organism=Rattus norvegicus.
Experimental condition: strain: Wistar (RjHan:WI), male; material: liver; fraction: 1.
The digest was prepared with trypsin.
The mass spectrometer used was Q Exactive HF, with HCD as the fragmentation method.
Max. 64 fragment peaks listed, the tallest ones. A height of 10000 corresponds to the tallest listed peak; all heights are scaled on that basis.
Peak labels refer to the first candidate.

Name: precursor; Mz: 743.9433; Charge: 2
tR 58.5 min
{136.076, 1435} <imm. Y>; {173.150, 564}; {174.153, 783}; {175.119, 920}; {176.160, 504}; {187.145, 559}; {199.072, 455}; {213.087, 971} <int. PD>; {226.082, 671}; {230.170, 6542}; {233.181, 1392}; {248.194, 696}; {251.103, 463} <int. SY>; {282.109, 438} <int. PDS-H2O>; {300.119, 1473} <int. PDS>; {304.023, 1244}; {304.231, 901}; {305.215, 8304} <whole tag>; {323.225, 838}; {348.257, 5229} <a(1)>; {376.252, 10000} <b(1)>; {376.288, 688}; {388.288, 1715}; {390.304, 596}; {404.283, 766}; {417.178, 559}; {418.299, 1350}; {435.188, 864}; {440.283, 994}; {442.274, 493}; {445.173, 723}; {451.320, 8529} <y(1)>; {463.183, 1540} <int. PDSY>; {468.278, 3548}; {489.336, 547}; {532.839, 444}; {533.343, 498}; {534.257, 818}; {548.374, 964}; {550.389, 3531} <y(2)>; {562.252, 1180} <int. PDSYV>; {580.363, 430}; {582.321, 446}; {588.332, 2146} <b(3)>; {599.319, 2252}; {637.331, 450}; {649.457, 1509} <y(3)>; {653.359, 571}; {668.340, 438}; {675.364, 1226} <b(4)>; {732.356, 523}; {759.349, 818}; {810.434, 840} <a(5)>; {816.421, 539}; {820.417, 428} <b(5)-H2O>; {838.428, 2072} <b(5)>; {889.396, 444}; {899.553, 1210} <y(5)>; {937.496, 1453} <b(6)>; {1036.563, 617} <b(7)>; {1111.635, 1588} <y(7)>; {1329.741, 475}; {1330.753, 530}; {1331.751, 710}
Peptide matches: {"[+304.2071]-APDSYVVK[+304.2071]": "secure, 99%"}
Bond coverage: 6 of 7
Source protein: ATP-dependent RNA helicase DDX1 (Ddx1, Q641Y8)
Measured neutral mass: 1485.872 Da
Residues the ladder does not order: P2-D3